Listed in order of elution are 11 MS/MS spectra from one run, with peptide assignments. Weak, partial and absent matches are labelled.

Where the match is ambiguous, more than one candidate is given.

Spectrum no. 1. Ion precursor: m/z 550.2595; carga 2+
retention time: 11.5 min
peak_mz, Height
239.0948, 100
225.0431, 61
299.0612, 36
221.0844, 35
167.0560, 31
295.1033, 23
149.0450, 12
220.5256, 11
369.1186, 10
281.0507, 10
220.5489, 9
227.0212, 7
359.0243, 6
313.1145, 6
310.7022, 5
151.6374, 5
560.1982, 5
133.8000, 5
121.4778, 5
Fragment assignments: none
Possible identities: not identified

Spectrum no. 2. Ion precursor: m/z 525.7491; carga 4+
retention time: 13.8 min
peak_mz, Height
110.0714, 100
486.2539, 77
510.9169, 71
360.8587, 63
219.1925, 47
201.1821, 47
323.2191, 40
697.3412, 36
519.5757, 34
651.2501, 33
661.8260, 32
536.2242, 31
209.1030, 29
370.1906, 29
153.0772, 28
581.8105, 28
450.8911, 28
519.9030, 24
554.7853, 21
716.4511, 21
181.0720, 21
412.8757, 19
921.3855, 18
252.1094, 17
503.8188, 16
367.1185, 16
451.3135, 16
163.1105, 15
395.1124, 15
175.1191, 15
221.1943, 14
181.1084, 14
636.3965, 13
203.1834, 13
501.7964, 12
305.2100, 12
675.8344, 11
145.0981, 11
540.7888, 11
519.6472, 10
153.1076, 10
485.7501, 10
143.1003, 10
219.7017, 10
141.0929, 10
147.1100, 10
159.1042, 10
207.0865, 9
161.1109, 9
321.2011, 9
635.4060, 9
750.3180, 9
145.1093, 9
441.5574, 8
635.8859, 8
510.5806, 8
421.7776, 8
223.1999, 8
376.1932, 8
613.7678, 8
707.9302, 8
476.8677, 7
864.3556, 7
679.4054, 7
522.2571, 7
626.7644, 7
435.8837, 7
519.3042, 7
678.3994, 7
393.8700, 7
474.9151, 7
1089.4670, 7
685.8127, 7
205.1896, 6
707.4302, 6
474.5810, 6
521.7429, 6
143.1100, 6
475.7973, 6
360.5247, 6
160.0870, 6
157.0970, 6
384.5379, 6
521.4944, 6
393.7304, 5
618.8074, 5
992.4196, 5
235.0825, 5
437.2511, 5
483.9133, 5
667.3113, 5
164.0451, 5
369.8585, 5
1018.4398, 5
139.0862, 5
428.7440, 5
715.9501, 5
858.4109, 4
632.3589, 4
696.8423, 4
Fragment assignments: none
Possible identities: no peptide assigned

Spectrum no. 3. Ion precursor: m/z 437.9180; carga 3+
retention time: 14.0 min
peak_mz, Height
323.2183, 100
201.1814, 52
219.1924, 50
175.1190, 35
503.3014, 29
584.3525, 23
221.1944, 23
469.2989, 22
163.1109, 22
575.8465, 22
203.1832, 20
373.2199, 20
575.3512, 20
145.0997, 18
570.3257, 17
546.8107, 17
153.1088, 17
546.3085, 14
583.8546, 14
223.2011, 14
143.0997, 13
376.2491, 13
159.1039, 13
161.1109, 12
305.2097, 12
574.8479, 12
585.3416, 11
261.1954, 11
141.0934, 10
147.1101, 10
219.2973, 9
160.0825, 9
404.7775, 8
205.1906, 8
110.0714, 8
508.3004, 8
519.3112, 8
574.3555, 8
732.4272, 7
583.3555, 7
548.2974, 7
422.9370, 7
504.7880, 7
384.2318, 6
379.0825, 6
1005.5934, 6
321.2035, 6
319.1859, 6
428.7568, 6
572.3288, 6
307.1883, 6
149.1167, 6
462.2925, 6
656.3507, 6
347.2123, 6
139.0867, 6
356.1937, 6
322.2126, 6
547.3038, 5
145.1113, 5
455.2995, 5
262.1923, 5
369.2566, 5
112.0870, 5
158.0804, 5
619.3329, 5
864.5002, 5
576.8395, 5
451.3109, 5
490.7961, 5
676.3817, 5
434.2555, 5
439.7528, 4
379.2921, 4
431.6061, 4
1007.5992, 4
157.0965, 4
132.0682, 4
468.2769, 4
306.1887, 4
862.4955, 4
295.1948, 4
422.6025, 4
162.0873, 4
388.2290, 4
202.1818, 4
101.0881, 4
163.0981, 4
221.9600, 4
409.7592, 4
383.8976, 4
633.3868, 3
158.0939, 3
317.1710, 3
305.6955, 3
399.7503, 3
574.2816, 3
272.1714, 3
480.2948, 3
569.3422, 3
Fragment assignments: 175.1190 -> y1; 272.1714 -> y2; 347.2123 -> y6^2; 439.7528 -> y9^2; 434.2555 -> b1; 548.2974 -> b3; 619.3329 -> b4; 158.0939 -> y1-17; 508.3004 -> y4-17; 676.3817 -> y6-17; 112.0870 -> Imm-R-17
Possible identities:
1. (itraq8)-EGGAPAPRPR [55%]

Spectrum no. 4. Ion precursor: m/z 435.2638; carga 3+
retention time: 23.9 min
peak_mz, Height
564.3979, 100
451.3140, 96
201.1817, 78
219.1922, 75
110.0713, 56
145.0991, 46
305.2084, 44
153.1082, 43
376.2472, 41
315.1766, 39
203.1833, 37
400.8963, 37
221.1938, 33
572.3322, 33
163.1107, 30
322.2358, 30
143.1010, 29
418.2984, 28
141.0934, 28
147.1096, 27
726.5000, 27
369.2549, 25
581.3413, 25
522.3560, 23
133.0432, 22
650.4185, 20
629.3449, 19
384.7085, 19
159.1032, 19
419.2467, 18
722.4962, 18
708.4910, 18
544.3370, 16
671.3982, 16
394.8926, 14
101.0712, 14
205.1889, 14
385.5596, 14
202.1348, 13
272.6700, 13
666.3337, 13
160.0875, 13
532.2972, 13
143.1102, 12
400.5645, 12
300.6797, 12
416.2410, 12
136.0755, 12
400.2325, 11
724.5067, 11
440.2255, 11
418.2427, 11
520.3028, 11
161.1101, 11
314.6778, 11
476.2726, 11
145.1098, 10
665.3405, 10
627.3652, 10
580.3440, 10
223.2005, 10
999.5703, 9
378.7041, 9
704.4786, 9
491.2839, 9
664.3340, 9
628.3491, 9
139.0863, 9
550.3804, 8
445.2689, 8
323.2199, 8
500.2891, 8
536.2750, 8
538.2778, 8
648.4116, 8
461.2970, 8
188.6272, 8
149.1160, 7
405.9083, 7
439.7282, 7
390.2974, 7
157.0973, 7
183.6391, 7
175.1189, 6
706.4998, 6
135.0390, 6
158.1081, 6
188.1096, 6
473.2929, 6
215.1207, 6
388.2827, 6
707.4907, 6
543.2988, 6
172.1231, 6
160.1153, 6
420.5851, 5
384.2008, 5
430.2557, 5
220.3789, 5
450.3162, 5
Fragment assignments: 451.3140 -> y1; 416.2410 -> y5^2; 376.2472 -> b1; 473.2929 -> b2; 544.3370 -> b3; 305.2084 -> whole tag
Possible identities:
1. (itraq8)-APADPPK(itraq8) [70%]

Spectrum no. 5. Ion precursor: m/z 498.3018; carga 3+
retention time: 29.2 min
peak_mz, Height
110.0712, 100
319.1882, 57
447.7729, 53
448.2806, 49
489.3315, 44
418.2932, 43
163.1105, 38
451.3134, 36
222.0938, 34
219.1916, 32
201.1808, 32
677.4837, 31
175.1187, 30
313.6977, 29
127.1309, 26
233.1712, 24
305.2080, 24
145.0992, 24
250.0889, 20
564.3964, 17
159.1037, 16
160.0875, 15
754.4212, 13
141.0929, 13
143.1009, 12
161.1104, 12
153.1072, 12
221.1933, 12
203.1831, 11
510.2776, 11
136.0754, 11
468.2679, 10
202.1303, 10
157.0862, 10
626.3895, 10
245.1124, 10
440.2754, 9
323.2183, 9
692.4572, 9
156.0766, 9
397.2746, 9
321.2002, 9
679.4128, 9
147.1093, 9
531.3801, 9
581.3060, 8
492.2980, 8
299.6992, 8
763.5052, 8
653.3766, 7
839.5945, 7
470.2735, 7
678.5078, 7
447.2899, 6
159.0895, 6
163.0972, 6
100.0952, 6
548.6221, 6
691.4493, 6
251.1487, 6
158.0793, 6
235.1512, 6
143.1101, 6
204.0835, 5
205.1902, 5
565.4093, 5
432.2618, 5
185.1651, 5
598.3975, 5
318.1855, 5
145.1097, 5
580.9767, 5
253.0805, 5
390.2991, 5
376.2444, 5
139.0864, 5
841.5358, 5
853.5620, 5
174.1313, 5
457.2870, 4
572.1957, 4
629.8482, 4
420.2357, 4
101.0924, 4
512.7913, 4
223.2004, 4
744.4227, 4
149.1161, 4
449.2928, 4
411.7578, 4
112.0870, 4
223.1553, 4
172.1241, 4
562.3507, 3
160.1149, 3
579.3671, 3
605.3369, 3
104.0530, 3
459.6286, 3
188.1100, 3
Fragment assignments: 451.3134 -> y1; 653.3766 -> y3; 754.4212 -> y4; 418.2932 -> b1; 489.3315 -> b2; 626.3895 -> b3; 313.6977 -> b3^2; 318.1855 -> y3-18^2; 411.7578 -> b5-18^2; 512.7913 -> b7-18^2; 390.2991 -> a1; 598.3975 -> a3; 492.2980 -> precursor-18^3; 110.0712 -> Imm-H
Possible identities:
1. (itraq8)-LAHLTSDK(itraq8) [70%]

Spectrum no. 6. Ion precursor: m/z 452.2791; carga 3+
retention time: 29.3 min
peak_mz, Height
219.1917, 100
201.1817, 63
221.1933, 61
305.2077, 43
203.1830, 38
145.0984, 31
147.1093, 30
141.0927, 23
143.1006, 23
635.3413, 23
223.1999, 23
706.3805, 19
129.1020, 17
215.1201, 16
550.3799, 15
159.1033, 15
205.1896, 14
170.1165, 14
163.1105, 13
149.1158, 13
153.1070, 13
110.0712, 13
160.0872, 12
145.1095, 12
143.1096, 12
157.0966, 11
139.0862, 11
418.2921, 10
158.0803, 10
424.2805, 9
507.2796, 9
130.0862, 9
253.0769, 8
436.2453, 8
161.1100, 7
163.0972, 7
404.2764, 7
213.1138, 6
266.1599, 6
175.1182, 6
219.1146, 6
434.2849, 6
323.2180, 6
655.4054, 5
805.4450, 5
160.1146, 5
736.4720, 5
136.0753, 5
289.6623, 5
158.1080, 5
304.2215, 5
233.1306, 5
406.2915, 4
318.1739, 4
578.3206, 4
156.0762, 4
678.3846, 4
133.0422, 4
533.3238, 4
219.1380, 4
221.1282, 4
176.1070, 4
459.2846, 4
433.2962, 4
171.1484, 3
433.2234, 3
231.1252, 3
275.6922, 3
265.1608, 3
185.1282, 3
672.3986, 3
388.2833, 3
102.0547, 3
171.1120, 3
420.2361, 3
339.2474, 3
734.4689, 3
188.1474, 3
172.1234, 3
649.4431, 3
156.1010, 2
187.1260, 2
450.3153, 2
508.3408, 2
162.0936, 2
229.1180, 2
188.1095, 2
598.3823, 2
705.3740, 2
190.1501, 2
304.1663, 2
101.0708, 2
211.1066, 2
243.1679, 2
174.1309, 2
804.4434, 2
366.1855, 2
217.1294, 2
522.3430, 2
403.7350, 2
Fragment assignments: none
Possible identities: unassigned

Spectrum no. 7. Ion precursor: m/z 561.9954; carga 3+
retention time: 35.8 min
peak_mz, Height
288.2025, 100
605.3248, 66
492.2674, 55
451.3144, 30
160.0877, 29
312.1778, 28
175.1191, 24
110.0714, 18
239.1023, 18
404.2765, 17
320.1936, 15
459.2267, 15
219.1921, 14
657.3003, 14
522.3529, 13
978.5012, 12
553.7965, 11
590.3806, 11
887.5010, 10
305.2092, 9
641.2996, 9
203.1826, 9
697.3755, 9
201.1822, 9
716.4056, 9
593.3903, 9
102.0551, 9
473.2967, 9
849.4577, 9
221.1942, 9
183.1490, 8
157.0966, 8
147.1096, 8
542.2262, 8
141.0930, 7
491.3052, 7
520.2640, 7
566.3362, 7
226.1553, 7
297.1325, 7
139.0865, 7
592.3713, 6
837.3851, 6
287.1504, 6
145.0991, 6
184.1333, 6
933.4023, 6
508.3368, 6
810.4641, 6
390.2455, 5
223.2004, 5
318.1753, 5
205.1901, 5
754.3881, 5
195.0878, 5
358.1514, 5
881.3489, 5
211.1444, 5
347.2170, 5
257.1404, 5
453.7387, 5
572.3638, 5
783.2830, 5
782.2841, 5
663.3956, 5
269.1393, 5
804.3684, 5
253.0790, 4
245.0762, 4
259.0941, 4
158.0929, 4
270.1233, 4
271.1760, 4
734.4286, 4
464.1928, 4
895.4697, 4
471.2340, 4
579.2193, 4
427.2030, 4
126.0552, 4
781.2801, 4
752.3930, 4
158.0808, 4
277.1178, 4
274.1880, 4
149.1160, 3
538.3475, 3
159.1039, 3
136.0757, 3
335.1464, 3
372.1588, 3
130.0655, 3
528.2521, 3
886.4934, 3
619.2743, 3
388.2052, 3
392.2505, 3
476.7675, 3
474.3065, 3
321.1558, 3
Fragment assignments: 451.3144 -> y1; 522.3529 -> y2; 593.3903 -> y3; 404.2765 -> b1; 663.3956 -> b4; 734.4286 -> b5; 849.4577 -> b6; 978.5012 -> b7; 102.0551 -> Imm-E; 305.2092 -> whole tag
Possible identities:
1. (itraq8)-VTSAADELAAK(itraq8) [90%]

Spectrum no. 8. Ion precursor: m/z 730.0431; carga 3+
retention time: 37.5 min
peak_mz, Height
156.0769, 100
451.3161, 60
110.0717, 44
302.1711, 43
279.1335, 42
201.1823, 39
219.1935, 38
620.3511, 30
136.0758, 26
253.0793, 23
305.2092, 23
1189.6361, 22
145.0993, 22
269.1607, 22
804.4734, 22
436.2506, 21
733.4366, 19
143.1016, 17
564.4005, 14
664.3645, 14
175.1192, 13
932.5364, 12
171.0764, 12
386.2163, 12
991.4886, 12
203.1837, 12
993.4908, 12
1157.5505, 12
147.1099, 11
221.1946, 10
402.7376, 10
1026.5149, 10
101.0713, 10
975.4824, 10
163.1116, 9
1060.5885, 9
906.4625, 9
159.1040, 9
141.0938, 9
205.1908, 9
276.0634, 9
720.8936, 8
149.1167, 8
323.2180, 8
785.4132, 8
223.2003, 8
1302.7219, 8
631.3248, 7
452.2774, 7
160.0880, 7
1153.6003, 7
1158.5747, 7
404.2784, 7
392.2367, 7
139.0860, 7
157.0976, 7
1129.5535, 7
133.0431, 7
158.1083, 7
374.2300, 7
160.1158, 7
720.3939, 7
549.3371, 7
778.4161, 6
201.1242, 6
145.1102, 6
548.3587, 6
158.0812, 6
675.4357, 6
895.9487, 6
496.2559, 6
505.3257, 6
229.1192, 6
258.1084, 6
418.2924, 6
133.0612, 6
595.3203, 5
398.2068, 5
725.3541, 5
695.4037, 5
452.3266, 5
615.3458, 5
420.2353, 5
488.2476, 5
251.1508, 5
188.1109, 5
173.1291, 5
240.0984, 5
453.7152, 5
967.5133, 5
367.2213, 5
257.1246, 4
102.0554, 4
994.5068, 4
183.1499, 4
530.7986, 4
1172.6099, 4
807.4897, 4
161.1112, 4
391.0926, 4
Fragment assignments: 451.3161 -> y1; 564.4005 -> y2; 807.4897 -> y4; 967.5133 -> y5; 436.2506 -> b1; 549.3371 -> b2; 664.3645 -> b3; 778.4161 -> b4; 906.4625 -> b5; 993.4908 -> b6; 675.4357 -> y3-17; 975.4824 -> b6-18; 101.0713 -> Imm-Q; 133.0431 -> Imm-C(cam); 305.2092 -> whole tag
Possible identities:
1. (itraq8)-MLDNQSIDC(cam)DQIK(itraq8) [90%]

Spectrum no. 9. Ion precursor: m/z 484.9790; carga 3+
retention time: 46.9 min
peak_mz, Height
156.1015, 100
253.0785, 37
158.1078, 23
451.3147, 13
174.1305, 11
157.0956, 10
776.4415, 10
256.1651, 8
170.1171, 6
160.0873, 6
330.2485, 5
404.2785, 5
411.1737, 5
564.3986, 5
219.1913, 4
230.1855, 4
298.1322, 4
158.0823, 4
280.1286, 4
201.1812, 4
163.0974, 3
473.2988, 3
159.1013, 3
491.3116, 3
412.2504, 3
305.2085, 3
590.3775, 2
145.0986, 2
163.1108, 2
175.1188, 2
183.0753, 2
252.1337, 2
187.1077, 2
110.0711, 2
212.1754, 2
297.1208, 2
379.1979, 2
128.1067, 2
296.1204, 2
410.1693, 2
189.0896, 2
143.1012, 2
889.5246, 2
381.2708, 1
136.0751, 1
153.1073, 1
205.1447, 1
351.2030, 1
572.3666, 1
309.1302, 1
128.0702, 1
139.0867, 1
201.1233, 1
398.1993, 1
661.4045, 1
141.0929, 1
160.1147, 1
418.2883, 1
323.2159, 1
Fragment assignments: 451.3147 -> y1; 564.3986 -> y2; 404.2785 -> b1; 491.3116 -> b2; 590.3775 -> b3; 776.4415 -> b5; 889.5246 -> b6; 473.2988 -> b2-18; 572.3666 -> b3-18; 305.2085 -> whole tag
Possible identities:
1. (itraq8)-VSVADLLK(itraq8) [90%]

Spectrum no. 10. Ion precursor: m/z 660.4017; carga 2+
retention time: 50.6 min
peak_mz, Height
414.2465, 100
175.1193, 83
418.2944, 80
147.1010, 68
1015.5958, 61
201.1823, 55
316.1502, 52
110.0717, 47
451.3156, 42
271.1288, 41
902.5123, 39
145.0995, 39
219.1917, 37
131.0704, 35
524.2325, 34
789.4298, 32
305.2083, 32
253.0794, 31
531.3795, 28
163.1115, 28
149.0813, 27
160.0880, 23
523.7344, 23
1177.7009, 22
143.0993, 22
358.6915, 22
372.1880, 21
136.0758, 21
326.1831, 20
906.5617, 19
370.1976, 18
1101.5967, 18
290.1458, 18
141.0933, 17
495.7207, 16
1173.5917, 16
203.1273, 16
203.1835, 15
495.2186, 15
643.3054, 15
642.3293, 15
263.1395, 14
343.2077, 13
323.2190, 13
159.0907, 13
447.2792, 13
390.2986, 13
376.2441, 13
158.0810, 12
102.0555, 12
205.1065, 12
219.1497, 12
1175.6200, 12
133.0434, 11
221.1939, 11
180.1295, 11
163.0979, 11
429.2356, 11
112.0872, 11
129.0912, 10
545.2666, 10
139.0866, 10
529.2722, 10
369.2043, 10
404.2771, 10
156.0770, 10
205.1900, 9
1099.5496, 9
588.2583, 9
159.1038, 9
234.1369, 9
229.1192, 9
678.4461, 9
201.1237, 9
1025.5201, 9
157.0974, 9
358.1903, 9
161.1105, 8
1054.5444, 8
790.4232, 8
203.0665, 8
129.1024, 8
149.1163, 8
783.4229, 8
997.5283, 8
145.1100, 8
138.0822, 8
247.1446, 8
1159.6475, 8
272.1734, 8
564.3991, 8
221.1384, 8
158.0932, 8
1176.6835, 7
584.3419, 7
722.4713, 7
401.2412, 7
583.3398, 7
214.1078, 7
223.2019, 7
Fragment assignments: 175.1193 -> y1; 343.2077 -> y3; 414.2465 -> y4; 529.2722 -> y5; 789.4298 -> y7; 902.5123 -> y8; 418.2944 -> b1; 531.3795 -> b2; 678.4461 -> b3; 906.5617 -> b5; 158.0932 -> y1-17; 326.1831 -> y3-17; 390.2986 -> a1; 112.0872 -> Imm-R-17
Possible identities:
1. (itraq8)-LIFLDAPAR [90%]

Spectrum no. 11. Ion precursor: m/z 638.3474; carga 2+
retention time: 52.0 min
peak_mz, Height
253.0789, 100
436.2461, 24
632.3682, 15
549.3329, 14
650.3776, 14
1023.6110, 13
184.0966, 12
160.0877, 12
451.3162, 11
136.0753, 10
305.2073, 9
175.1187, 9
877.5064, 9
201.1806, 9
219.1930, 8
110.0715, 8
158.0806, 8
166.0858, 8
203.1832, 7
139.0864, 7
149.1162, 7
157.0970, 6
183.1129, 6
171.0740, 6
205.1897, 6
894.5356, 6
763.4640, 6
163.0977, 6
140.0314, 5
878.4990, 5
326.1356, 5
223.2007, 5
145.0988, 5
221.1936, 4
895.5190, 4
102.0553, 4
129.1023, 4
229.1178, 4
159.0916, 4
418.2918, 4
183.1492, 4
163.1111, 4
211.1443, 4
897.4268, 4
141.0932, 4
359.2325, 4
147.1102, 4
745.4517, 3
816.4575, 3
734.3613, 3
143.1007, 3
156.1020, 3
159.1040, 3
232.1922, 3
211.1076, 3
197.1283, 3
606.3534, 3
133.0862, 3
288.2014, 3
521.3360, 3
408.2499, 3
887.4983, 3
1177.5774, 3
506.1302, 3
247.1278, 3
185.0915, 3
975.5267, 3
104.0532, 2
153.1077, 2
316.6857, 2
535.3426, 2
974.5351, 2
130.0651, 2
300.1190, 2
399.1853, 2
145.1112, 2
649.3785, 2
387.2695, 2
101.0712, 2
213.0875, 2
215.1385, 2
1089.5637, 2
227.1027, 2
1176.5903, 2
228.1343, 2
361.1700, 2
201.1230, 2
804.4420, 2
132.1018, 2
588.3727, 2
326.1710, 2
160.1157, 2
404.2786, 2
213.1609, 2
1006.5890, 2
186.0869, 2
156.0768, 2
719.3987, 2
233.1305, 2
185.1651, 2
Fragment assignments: none
Possible identities: no reliable match

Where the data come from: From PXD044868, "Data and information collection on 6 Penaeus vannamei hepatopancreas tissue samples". Species sampled: Penaeus vannamei. Experimental condition: material: hepatopancreas; treatment: white spot syndrome virus infection; time: 12 h post infection. Peptides were produced with trypsin as the protease. The spectra were recorded on Q Exactive HF.